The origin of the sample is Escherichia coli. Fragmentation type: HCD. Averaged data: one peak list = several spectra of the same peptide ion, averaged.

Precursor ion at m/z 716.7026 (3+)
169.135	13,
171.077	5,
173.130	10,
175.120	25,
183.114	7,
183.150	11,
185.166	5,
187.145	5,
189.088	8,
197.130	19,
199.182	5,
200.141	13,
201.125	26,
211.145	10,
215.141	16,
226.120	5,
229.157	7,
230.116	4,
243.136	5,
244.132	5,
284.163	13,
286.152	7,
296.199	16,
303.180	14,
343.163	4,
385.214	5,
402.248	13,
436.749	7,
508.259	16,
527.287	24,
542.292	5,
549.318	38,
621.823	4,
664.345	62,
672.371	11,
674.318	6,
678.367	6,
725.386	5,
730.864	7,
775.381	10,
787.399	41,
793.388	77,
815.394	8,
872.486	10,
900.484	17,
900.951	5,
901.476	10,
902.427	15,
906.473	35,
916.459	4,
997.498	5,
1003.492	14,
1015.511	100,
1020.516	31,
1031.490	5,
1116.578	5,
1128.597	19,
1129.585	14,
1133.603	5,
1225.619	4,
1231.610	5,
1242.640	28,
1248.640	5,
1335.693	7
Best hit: LSSRIDDIDLNLEDFVQR
Match probability: 99%
Bond coverage: 13 of 17; Protein: Methionine--tRNA ligase (metG, P00959); Species: Escherichia coli; Order not shown by the fragments: L1-S2, S3-D6
Labelled peaks: 173.130 = a2, 175.120 = y1, 183.114 = b2-H2O, 201.125 = b2, 215.141 = int. LE-CO, 243.136 = int. LE, 286.152 = y2-NH3, 303.180 = y2, 343.163 = int. DLN, 402.248 = y3, 508.259 = b9++, 549.318 = y4, 621.823 = b11++, 664.345 = y5, 672.371 = b6, 678.367 = b12++, 775.381 = y6-H2O, 787.399 = b7, 793.388 = y6, 872.486 = a8, 900.484 = b8, 901.476 = b8 13C, 906.473 = y7, 997.498 = b9-H2O, 1003.492 = y8-NH3, 1015.511 = b9, 1020.516 = y8, 1116.578 = y9-NH3, 1128.597 = b10, 1129.585 = b10 13C, 1133.603 = y9, 1225.619 = b11-NH3, 1231.610 = y10-NH3, 1242.640 = b11, 1248.640 = y10